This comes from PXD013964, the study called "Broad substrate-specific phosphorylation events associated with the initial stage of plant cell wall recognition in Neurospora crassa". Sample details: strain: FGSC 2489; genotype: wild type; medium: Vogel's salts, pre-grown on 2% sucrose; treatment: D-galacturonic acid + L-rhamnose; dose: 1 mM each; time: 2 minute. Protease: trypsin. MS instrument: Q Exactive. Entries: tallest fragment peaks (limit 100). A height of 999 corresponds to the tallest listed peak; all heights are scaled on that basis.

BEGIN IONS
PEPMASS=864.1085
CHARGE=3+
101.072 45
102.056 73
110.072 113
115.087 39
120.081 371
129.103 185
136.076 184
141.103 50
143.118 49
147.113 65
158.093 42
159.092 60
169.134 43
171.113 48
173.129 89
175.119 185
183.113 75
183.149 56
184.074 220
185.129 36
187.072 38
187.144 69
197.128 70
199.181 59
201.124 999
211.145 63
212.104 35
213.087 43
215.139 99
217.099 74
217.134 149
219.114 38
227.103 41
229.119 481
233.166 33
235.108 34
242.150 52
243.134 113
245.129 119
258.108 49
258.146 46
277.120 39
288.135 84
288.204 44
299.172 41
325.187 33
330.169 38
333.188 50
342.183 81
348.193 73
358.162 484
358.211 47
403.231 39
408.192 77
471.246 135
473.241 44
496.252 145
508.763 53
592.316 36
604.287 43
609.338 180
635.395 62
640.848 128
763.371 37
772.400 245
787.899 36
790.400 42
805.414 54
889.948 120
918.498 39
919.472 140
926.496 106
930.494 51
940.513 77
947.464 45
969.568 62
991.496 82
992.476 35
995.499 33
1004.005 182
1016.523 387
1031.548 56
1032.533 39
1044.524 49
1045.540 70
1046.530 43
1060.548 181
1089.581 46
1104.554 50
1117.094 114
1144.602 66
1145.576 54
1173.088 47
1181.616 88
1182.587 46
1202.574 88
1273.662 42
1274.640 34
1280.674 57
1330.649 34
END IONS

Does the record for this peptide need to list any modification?
No, none.

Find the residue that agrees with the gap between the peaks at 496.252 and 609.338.
The separation is 113.086, consistent with leucine or isoleucine (L/I) at residue mass 113.084.

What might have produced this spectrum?
1. DLELILDRYEKGEPFYLYTGR (prob. 0.99)

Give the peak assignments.
102.056 → imm E
120.081 → imm F
136.076 → imm Y
158.093 → y1-NH3
175.119 → y1
187.072 → internal-GE
201.124 → a2
215.139 → internal-LE-CO
217.134 → internal-PF-CO
227.103 → internal-EP
229.119 → b2
243.134 → internal-LE
245.129 → internal-PF
258.146 → internal-EK
330.169 → a3
333.188 → y3
358.162 → b3
408.192 → internal-PFY
471.246 → b4
496.252 → y4
508.763 → y8(2+)
592.316 → y5-NH3
609.338 → y5
772.400 → y6
889.948 → y14(2+)
919.472 → y7
947.464 → y15(2+)
991.496 → b16(2+)
995.499 → y16-NH3(2+)
1004.005 → y16(2+)
1016.523 → y8
1060.548 → y17(2+)
1117.094 → y18(2+)
1145.576 → y9
1173.088 → y19-NH3(2+)
1181.616 → y19(2+)

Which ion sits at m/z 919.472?
The annotation at m/z 919.472 is y7, which stands for the last 7 residues (FYLYTGR), charge 1+.

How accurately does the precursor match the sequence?
Calculated m/z: 864.1111; error: -3.0 ppm.

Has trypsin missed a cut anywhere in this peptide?
Uncut after R8 and K11; total 2.

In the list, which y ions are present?
y1, y3, y4, y5, y6, y7, y8, y9, y14, y15, y16, y17, y18 and y19.